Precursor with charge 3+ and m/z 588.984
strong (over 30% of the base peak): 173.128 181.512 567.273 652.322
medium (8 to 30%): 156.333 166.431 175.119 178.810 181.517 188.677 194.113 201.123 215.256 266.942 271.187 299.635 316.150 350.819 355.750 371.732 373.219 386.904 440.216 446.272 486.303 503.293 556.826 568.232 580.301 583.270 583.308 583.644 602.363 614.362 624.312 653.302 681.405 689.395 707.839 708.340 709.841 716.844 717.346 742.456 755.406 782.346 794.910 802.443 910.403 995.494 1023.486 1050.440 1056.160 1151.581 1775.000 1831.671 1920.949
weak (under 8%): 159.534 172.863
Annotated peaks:
- 175.12: y1
- 371.73: y6²⁺
- 373.22: y3
- 486.30: y4
- 556.83: y9²⁺
- 583.31: precursor-NH3³⁺
- 583.64: precursor-NH3³⁺ 13C
- 614.36: y5
- 653.30: b5
- 742.46: y6
- 782.35: b6
- 910.40: b7
- 995.49: a8
- 1023.49: b8
- 1151.58: b9
Hits:
- RFFSDEQLKQLTPR (99%)
Modifications: none | Calculated monoisotopic mass: 1763.9319 Da | Explained intensity: 27% | Backbone bonds with an ion: 8 of 13 | Source protein: D-ribulose kinase (CHLRE_02g098150v5, A8I252) | Organism: Chlamydomonas reinhardtii | Observed mass: 1763.930 Da | Residues the ladder does not order: R1-D5, T12-P13

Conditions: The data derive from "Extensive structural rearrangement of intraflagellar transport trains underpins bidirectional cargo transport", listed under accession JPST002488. The specimen is from Chlamydomonas reinhardtii. Sample conditions: strain: CC-4422 (dhc1b-3, mt+); genotype: dhc1b-3 temperature-sensitive dynein-2 heavy chain mutant; material: cilia; treatment: 34 °C for 10 hours, in situ DSSO cross-linking; medium: Tris-acetate-phosphate (TAP); extract: DSSO cross-linked peptides, size exclusion chromatography fraction; fraction: SEC B12. The digesting enzyme was trypsin. Which instrument? Orbitrap Eclipse.